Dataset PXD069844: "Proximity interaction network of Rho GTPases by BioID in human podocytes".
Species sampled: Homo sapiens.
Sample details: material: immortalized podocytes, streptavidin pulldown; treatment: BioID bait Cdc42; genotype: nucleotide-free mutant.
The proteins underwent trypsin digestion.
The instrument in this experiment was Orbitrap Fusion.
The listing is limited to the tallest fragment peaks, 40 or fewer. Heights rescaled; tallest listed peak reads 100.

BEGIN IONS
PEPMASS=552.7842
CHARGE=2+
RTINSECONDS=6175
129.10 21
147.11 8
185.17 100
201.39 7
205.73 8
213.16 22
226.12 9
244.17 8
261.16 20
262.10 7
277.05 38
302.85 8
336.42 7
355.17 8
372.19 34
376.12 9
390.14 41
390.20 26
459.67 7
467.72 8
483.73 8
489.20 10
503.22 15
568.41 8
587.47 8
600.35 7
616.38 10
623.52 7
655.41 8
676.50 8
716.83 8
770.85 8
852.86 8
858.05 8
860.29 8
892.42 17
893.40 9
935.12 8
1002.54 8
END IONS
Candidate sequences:
- IVC(cm)DLIENK (99%)
Calculated monoisotopic mass: 1103.5533 Da | Bond coverage: 5 of 8 | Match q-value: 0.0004 | Species: Homo sapiens | Residues the ladder does not order: I1-V2, C3-D4
Assigned peaks:
* 129.10 = y1-H2O
* 147.11 = y1
* 185.17 = a2
* 213.16 = b2
* 261.16 = y2
* 277.05 = int. C(cm)D
* 372.19 = y3-H2O
* 376.12 = int. VC(cm)D
* 390.14 = int. C(cm)DL
* 390.20 = y3
* 489.20 = b4
* 503.22 = int. C(cm)DLI
* 616.38 = y5
* 892.42 = y7